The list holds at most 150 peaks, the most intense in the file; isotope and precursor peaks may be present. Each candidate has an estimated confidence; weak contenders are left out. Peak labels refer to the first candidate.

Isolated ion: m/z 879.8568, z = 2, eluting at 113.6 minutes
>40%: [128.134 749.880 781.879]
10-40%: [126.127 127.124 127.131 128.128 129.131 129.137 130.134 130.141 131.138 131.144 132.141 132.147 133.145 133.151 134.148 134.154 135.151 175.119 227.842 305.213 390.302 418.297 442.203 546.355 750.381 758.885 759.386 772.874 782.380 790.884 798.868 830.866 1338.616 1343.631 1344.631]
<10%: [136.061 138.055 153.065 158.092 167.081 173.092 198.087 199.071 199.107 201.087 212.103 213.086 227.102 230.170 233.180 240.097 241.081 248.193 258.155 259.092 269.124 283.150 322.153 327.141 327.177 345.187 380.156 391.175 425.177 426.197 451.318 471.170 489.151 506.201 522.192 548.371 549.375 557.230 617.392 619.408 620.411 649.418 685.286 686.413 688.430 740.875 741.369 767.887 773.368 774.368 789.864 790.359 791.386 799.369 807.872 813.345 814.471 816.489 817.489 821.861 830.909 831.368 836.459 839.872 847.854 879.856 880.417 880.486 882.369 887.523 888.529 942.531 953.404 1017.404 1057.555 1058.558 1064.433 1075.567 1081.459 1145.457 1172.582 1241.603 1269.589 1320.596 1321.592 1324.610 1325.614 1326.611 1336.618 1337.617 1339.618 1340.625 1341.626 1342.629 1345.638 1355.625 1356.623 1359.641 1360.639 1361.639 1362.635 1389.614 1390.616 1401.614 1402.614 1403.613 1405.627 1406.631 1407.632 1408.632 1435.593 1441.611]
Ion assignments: 175.119 [y1], 322.153 [y2], 489.151 [y3], 418.297 [b1], 546.355 [b2], 617.392 [b3], 158.092 [y1-NH3], 258.155 [y2-CH4SO], 391.175 [y3-H3PO4], 506.201 [y4-H3PO4], 686.413 [b4-H3PO4], 814.471 [b5-H3PO4], 942.531 [b6-H3PO4], 1057.555 [b7-H3PO4], 1172.582 [b8-H3PO4], 390.302 [a1], 830.866 [parent-H3PO4++], 847.854 [parent-CH4SO++], 879.856 [parent++], 305.213 [tag ion], 126.127 [reporter ion], 127.124 [reporter ion], 127.131 [reporter ion], 128.128 [reporter ion], 128.134 [reporter ion], 129.131 [reporter ion], 129.137 [reporter ion], 130.134 [reporter ion], 130.141 [reporter ion], 131.138 [reporter ion], 131.144 [reporter ion], 132.141 [reporter ion], 132.147 [reporter ion], 133.145 [reporter ion], 133.151 [reporter ion], 134.148 [reporter ion], 134.154 [reporter ion], 135.151 [reporter ion], 831.368 [parent-H3PO4++ iso1], 1058.558 [b7-H3PO4 iso1]
Possible identities:
  (tmtpro)-IQAS(ph)QQDDS(ph)M(ox)R 99%
Theoretical neutral mass: 1757.7017 Da
Matched intensity: 50%
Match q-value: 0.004
Source protein: Lipolysis-stimulated lipoprotein receptor (LSR, Q86X29)
Residues: 393-403
Precursor neutral mass: 1757.699 Da
Residues whose order the peaks leave open: S4-D8

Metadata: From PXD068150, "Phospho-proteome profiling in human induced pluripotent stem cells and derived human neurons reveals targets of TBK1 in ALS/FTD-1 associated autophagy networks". Sample organism: Homo sapiens. Sample details: method: TMTpro 18-plex, Orbitrap HCD MS2. Protein digestion was performed with trypsin. Fragmented by HCD.